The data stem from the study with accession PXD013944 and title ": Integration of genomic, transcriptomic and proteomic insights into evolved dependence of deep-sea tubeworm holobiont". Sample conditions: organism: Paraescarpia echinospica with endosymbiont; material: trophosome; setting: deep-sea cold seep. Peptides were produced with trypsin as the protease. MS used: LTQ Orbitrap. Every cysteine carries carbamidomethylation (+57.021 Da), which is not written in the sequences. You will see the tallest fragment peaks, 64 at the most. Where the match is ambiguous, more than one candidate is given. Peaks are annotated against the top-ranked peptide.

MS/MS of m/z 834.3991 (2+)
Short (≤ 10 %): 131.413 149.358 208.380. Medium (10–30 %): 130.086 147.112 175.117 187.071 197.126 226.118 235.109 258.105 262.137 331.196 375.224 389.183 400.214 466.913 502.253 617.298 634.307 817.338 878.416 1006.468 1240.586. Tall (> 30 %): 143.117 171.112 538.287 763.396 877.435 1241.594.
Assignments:
763.396: y6
143.117: a2
538.287: y4
171.112: b2
877.435: y7
226.118: int. PQ
262.137: y2
1006.468: y8
389.183: int. PQY
1240.586: y10
187.071: int. GE
375.224: y3
235.109: int. SF
147.112: y1
258.105: int. AGE
130.086: y1-NH3
Shortlist:
1) GIAGESFENPQYLDK [secure]
Calculated mass: 1666.7839 Da
Cleavages seen: 9 of 14
Observed mass: 1666.784 Da
Cleavage: one end was not made by the enzyme
Residues the ladder does not order: G1-I2, A3-E5, S6-F7, P10-Q11